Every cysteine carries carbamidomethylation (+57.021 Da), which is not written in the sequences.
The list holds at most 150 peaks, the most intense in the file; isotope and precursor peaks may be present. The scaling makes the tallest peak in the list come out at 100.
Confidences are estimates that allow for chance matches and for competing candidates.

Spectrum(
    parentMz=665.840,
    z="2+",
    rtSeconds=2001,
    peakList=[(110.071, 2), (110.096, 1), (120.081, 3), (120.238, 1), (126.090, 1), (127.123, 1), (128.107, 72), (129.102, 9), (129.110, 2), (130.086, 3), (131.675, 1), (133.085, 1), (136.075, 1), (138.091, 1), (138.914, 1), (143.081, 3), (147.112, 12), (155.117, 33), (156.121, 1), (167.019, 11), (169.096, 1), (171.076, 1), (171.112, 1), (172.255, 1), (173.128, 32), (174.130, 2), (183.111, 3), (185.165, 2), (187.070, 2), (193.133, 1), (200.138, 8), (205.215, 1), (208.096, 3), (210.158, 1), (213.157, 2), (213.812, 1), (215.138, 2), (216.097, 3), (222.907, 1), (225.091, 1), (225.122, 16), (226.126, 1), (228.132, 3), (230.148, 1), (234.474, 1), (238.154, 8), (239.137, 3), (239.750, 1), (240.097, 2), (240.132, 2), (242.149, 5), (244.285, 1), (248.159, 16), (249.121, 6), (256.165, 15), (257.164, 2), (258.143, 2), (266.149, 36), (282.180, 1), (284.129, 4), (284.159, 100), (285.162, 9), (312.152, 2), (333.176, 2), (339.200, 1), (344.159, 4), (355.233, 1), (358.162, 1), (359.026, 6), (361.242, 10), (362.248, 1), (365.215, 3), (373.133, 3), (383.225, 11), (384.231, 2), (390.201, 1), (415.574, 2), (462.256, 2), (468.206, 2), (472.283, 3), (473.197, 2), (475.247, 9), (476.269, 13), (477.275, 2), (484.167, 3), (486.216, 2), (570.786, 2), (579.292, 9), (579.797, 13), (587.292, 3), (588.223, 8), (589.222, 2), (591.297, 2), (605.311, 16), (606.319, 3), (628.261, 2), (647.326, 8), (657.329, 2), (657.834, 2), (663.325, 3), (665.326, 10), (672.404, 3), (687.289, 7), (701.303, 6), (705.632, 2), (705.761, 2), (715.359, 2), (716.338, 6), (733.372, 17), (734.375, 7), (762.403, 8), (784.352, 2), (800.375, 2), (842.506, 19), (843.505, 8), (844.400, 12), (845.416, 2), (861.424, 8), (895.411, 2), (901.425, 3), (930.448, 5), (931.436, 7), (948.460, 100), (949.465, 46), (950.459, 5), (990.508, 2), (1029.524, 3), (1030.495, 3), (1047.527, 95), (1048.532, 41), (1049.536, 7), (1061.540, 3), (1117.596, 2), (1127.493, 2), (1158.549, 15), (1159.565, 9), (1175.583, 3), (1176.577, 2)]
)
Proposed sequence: (ac)-LQVSQQEDITK, probability 90%
Calculated monoisotopic mass: 1329.6776 Da; Intensity explained: 68%; Bond coverage: 10 of 10; Precursor neutral mass: 1329.665 Da; Residues whose order the peaks leave open: none
Labelled peaks:
128.11 → a(1)
129.10 → y(1)-18
129.11 → a(1) isotope
130.09 → y(1)-17
147.11 → y(1)
200.14 → int(QV-28)
215.14 → int(IT)
216.10 → int(SQ)
228.13 → int(QV)
230.15 → y(2)-18
248.16 → y(2)
256.17 → a(2)
266.15 → b(2)-18
284.16 → b(2)
285.16 → b(2) isotope
355.23 → a(3)
358.16 → int(EDI)
361.24 → y(3)
362.25 → y(3) isotope
365.22 → b(3)-18
373.13 → int(QED)
383.23 → b(3)
384.23 → b(3) isotope
473.20 → int(SQQE)
476.27 → y(4)
477.28 → y(4) isotope
486.22 → int(QEDI)
579.29 → y(10)-18^2
605.31 → y(5)
606.32 → y(5) isotope
657.33 → precursor-17^2
657.83 → precursor-17^2 isotope
715.36 → y(6)-18
716.34 → y(6)-17
733.37 → y(6)
734.38 → y(6) isotope
844.40 → y(7)-17
861.42 → y(7)
930.45 → y(8)-18
931.44 → y(8)-17
948.46 → y(8)
949.47 → y(8) isotope
1029.52 → y(9)-18
1030.50 → y(9)-17
1047.53 → y(9)
1048.53 → y(9) isotope
1049.54 → y(9) 2nd isotope
1158.55 → y(10)-17
1175.58 → y(10)
1176.58 → y(10) isotope

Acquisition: Sample species: Homo sapiens. The peptides come from proteins digested with trypsin. Precursor fragmentation: HCD.